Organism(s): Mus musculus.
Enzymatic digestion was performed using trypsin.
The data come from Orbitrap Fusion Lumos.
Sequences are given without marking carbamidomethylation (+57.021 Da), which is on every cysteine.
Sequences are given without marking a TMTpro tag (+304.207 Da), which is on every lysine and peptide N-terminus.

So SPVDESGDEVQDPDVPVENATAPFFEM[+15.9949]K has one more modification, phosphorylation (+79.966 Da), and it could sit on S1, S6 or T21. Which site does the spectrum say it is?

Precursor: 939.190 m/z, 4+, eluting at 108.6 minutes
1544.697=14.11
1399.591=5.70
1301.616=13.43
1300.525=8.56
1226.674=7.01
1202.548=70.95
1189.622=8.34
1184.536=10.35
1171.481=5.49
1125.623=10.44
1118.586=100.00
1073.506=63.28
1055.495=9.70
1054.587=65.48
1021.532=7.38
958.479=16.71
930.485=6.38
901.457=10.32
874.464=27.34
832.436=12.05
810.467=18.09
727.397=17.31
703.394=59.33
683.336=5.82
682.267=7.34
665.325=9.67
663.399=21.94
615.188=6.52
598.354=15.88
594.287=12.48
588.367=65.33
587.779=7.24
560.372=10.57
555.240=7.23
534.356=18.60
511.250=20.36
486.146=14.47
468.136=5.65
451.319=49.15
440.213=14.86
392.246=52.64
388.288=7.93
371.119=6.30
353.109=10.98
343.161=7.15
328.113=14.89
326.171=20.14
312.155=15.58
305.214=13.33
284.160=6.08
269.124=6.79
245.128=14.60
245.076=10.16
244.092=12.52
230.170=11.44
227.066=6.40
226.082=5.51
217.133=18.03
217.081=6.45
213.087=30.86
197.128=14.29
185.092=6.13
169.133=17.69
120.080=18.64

Ion evidence (b1 at 392.246, b3 at 588.367 and b4 at 703.394) fits S6, not S1. With the modification on S6 there is a fit to b8 at 1171.481, b9 at 1300.525 and b10 at 1399.591; with it on T21 there is not. Assigned site S6: SPVDES[+79.9663]GDEVQDPDVPVENATAPFFEM[+15.9949]K.

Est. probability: 99%
Explained peaks: Imm-F 120.080, int PV-CO 169.133, int DP-CO 185.092, int PV 197.128, int DP 213.087, int DE-CO 217.081, int PF-CO 217.133, int DE-H2O 227.066, int QD 244.092, int DE 245.076, int PF 245.128, tag ion 305.214, int PVD 312.155, int PVE 326.171, int DPD 328.113, int VQD 343.161, b1 392.246, int VQDP 440.213, y1 451.319, int PVENA 511.250, y2-CH4SO 534.356, a3 560.372, b3 588.367, y2 598.354, y3-CH4SO 663.399, b4 703.394, y3 727.397, y4-CH4SO 810.467, b5 832.436, y4 874.464, b6-H3PO4 901.457, b7-H3PO4 958.479, y5 1021.532, y6-CH4SO 1054.587, b8-H3PO4 1073.506, y6 1118.586, y7-CH4SO 1125.623, b8 1171.481, y7 1189.622, b9-H3PO4 1202.548, y8-CH4SO 1226.674, b9 1300.525, b10-H3PO4 1301.616, b10 1399.591, b12-H3PO4 1544.697